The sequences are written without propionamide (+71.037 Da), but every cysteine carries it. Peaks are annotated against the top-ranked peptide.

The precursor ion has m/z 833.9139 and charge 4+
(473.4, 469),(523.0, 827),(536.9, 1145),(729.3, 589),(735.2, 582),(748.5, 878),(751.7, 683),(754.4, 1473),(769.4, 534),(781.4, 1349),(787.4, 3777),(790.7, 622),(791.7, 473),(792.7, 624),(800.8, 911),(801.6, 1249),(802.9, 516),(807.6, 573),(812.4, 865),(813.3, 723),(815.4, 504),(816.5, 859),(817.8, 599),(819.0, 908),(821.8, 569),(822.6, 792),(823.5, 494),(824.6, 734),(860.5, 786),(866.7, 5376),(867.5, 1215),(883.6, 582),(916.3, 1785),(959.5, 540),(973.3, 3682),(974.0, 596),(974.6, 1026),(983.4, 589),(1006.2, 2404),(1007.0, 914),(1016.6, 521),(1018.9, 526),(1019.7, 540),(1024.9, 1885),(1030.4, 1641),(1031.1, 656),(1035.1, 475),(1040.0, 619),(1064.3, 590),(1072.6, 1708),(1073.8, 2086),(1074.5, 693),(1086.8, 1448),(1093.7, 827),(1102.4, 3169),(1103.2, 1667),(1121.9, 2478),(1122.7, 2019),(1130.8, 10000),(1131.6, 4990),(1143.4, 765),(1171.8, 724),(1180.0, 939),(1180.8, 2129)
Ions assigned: 866.7 [y15(2+)], 916.3 [y16(2+)], 1030.4 [y18(2+)], 1102.4 [y20(2+)], 1180.8 [y22(2+)], 787.4 [y22(3+)], 860.5 [b8], 1072.6 [b10], 536.9 [b10(2+)], 800.8 [b16(2+)], 1130.8 [b22(2+)], 1093.7 [y20-18(2+)], 973.3 [y17(2+) or b9]
Ranked matches:
#1 LM[Oxidation]DGKEIGIVGGSNNVSSQIEN[Deamidated]QLADIDKDR (prob. 25%)
#2 LM[Oxidation]DGKEIGIVGGSNNVSSQIENQ[Deamidated]LADIDKDR (prob. 25%)
#3 LM[Oxidation]DGKEIGIVGGSNN[Deamidated]VSSQIENQLADIDKDR (prob. 10%)
#4 LM[Oxidation]DGKEIGIVGGSN[Deamidated]NVSSQIENQLADIDKDR (prob. 10%)
Neutral mass: 3331.626 Da

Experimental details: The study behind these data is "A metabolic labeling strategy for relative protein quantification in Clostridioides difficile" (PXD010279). Source species: Clostridioides difficile 630. Digest: trypsin. The spectra come from LTQ Orbitrap Velos, and fragmentation was by CID. Expect fragment mass errors of up to 0.5 m/z.